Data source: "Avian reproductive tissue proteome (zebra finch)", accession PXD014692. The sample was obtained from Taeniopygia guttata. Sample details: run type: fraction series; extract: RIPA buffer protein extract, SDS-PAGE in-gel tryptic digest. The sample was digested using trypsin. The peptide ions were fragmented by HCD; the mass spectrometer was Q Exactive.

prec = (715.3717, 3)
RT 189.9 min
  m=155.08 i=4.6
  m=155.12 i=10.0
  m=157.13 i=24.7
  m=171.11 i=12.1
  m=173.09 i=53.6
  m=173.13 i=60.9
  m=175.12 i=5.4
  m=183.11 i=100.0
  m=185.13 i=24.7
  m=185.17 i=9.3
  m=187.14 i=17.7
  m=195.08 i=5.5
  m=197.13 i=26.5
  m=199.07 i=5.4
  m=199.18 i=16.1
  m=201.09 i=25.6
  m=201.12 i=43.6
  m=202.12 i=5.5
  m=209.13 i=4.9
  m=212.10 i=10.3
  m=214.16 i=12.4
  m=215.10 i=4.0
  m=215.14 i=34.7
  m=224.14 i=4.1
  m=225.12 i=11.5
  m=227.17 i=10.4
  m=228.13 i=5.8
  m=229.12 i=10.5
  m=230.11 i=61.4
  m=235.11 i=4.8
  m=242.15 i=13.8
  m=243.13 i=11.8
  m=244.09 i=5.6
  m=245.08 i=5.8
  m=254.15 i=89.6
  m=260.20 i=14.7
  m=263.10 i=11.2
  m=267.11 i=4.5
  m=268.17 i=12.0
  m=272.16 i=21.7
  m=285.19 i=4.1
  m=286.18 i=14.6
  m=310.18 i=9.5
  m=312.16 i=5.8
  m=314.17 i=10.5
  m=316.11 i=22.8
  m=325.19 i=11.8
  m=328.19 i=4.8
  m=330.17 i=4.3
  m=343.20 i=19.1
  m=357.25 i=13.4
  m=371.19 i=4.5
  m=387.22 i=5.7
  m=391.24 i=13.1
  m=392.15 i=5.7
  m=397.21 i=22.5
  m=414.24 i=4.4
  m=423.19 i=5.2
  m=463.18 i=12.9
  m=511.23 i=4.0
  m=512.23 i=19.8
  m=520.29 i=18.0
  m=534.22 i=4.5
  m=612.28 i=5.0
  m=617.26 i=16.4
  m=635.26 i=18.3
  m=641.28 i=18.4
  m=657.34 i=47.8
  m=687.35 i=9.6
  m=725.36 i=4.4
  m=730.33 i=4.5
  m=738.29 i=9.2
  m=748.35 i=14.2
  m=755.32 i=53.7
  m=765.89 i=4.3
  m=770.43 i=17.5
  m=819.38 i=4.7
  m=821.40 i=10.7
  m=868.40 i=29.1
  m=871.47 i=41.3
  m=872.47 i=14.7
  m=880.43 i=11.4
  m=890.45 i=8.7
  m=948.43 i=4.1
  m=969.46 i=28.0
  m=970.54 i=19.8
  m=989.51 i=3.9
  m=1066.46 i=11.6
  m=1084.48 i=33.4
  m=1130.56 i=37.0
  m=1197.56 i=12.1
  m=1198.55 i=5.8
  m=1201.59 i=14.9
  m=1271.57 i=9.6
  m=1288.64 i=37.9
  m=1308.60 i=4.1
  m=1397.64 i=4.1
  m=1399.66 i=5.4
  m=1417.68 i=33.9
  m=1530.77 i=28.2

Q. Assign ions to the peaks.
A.
| m/z | ion |
|---|---|
| 260.20 | y2 +LK |
| 391.24 | y3 +M |
| 520.29 | y4 +E |
| 657.34 | y5 +H |
| 770.43 | y6 +I |
| 871.47 | y7 +T |
| 970.54 | y8 +V |
| 1130.56 | y9 +C(cam) |
| 1201.59 | y10 +A |
| 1288.64 | y11 +S |
| 1417.68 | y12 +E |
| 1530.77 | y13 +L |
| 765.89 | y13^2 |
| 880.43 | y15^2 +TQ |
| 201.12 | b2 +VT |
| 272.16 | b3 +A |
| 1399.66 | y12-18 |
| 821.40 | y14-17^2 |
| 183.11 | b2-18 |
| 254.15 | b3-18 |
| 173.13 | a2 |
| 268.17 | internal TAL-18 |
| 286.18 | internal TAL |
| 312.16 | internal LES-18 |
| 325.19 | internal LTQ-18 |
| 330.17 | internal LES |
| 343.20 | internal LTQ |
| 371.19 | internal QLE |
| 387.22 | internal TALT |
| 414.24 | internal ALTQ |
| 511.23 | internal IHEM |

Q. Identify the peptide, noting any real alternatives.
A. VTALTQLESAC(cam)VTIHEMLK
Assignment confidence: secure, 99%
Likely interfering peptide: TAFDEAIAELDTLNEDSYK, 3+, precursor 715.67. Ions: b2 173.09, y2 310.18, y3 397.21, y4 512.23, b6 635.26, y5 641.28, b7 748.35, y6 755.32, b8 819.38, y7 868.40, b9 948.43, y8 969.46, y9 1084.48, y10 1197.56, y12 1397.64